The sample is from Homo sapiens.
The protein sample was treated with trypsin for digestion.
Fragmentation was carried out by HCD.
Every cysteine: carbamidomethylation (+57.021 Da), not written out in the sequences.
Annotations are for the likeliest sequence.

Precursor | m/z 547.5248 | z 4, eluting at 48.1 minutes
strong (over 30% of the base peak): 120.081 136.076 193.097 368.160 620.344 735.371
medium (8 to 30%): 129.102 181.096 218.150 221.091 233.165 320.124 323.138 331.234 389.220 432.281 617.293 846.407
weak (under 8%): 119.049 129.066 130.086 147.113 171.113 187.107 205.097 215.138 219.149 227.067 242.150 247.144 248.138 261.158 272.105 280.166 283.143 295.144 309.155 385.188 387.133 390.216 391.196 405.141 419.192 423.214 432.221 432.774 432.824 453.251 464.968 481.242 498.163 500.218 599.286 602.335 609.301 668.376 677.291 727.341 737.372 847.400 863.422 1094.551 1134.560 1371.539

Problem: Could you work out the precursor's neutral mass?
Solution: 2186.070 Da [(m/z − 1.00728) × 4].

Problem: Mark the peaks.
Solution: 147.113 is y1, 218.150 is y2, 331.234 is y3, 432.281 is y4, 620.344 is y6, 735.371 is y7, 863.422 is y8, 432.221 is y8²⁺, 221.091 is b2, 368.160 is b3, 481.242 is b4, 609.301 is b5, 129.102 is y1-H2O, 130.086 is y1-NH3, 602.335 is y6-H2O, 846.407 is y8-NH3, 423.214 is y8-H2O²⁺, 193.097 is a2, 453.251 is a4, 205.097 is int(FG), 215.138 is int(TI), 219.149 is int(VF-CO), 233.165 is int(FI-CO), 242.150 is int(IQ), 247.144 is int(VF), 261.158 is int(FI), 320.124 is int(FGD), 389.220 is int(FIQ), 405.141 is int(DGMT), 419.192 is int(VFGD), 617.293 is int(PTVFGD), 120.081 is F immonium, 136.076 is Y immonium

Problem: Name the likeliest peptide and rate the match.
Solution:
1. GYFIQPTVFGDVQDGMTIAK (prob. 99%)

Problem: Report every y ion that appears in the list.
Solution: y1, y2, y3, y4, y6, y7 and y8.

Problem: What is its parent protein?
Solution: Aldehyde dehydrogenase, mitochondrial (ALDH2, P05091), residues 395 to 414.